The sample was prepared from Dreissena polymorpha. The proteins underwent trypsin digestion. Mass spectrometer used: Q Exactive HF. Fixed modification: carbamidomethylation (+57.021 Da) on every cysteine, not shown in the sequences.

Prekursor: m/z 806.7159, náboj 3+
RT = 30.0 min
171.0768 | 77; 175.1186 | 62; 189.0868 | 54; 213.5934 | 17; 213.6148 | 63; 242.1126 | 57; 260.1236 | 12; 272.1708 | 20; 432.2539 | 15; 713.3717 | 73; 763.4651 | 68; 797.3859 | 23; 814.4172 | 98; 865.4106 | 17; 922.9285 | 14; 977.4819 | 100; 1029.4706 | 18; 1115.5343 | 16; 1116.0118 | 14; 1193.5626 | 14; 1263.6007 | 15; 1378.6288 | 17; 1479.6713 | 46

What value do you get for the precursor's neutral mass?
Using (m/z − 1.00728) × 3, the mass is 2417.126 Da.

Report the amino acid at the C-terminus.
Arginine, written R.

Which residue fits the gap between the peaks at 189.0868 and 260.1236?
Taking the difference yields 71.0368, in agreement with alanine (A), residue mass 71.0371.

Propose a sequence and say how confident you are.
- TSATGGVDHLTDASQYTGSHKER (near certain)

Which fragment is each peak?
| m/z | ion |
|---|---|
| 175.1186 | y1 |
| 432.2539 | y3 |
| 713.3717 | y6 |
| 814.4172 | y7 |
| 977.4819 | y8 |
| 1263.6007 | y11 |
| 1378.6288 | y12 |
| 1479.6713 | y13 |
| 865.4106 | y15^2+ |
| 922.9285 | y16^2+ |
| 1029.4706 | y19^2+ |
| 1115.5343 | y21^2+ |
| 189.0868 | b2 |
| 260.1236 | b3 |
| 797.3859 | y7-NH3 |
| 171.0768 | b2-H2O |
| 242.1126 | b3-H2O |